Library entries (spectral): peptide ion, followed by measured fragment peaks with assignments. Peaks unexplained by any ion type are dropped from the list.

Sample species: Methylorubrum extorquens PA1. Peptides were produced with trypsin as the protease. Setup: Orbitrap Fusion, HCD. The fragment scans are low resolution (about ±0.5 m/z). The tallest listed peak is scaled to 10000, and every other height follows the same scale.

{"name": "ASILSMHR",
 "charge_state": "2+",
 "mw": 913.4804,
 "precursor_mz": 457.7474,
 "ms2": [[131.1, 1214, "a(2)"], [141.2, 455, "b(2)-H2O"], [157.1, 909, "y(1)-H2O"], [159.1, 1866, "b(2)"], [175.2, 2736, "y(1)"], [254.2, 3544, "b(3)-H2O"], [312.1, 917, "y(2)"], [378.8, 1006, "y(6)++"], [443.2, 1829, "y(3)"], [448.7, 1286, "parent-H2O++"], [530.2, 10000, "y(4)"], [531.1, 2618, "y(4) isotope"], [643.4, 8122, "y(5)"], [644.4, 2084, "y(5) isotope"], [756.5, 1213, "y(6)"], [757.5, 392, "y(6) isotope"]]}
Match probability: 0.99

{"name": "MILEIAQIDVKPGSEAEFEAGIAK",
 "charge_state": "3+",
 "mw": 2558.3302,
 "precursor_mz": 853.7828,
 "ms2": [[129.3, 3587, "y(1)-H2O"], [217.3, 9032, "a(2)"], [245.1, 6075, "b(2)"], [487.6, 6510, "b(4)"], [600.5, 2813, "b(5)"], [628.2, 4440, "b(11)++"], [717.7, 7429, "y(14)++"], [799.5, 4643, "b(7)"], [813.0, 7170, "b(15)++"], [824.7, 4719, "y(16)++"], [847.5, 2747, "y(8)-NH3"], [894.8, 3177, "b(8)-H2O"], [935.7, 6075, "y(9)"], [980.9, 10000, "y(19)++"], [1027.8, 2489, "b(9)"], [1305.8, 5503, "y(13)"], [1306.7, 2827, "y(13) isotope"]]}
Match probability: 0.99